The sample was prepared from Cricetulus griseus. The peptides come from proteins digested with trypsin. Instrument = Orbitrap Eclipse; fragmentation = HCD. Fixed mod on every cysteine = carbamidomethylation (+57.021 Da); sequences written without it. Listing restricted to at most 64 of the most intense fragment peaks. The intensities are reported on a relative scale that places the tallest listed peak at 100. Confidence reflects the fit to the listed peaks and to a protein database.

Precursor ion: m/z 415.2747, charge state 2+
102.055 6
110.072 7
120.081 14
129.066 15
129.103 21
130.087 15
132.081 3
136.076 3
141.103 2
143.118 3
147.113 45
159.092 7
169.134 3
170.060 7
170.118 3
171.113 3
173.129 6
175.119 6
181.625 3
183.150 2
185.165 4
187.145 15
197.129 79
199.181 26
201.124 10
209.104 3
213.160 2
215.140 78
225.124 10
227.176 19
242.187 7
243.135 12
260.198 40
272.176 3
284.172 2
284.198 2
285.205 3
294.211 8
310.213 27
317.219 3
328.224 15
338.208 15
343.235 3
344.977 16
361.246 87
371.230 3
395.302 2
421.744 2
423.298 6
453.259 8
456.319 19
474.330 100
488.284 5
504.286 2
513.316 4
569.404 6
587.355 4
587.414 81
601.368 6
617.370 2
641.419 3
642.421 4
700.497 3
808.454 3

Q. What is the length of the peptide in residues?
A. Length: 7 residues.

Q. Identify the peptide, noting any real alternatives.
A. EIILTLK (confidence 0.98)

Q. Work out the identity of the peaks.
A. [(102.055, "a1"), (129.103, "y1-H2O"), (130.087, "y1-NH3"), (147.113, "y1"), (199.181, "int II-CO"), (215.140, "a2"), (225.124, "b2-H2O"), (227.176, "int II"), (242.187, "y2-H2O"), (243.135, "b2"), (260.198, "y2"), (285.205, "y5-H2O²⁺"), (294.211, "y5²⁺"), (328.224, "a3"), (338.208, "b3-H2O"), (343.235, "y3-H2O"), (361.246, "y3"), (456.319, "y4-H2O"), (474.330, "y4"), (569.404, "y5-H2O"), (587.414, "y5"), (700.497, "y6")]